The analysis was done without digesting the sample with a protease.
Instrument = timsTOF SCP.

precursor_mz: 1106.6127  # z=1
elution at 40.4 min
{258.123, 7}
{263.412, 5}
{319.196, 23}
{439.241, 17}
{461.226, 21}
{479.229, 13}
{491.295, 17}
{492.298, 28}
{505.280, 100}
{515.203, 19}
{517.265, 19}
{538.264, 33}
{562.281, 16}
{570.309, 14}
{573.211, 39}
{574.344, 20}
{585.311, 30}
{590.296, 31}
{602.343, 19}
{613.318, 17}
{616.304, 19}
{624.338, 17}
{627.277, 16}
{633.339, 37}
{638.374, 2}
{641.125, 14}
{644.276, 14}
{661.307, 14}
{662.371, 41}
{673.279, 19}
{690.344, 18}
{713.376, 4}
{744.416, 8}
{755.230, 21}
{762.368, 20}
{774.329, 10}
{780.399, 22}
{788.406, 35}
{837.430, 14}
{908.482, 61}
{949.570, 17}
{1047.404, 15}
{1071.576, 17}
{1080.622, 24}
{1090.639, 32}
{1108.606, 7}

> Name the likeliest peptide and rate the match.
VVAGFQWATK
Estimated confidence: near certain, 99%
Not ruled out: none

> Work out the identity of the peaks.
505.280 y4, 908.482 y8, 633.339 y5, 788.406 b7, 585.311 b6-17, 319.196 y3, 780.399 y6, 574.344 a6, 762.368 y6-18, 616.304 y5-17, 602.343 b6, 837.430 y7

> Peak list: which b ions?
b6 and b7.

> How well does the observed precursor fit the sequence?
That is an error of +12.1 ppm, since the calculated m/z is 1106.5993.

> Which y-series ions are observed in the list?
y3, y4, y5, y6, y7 and y8.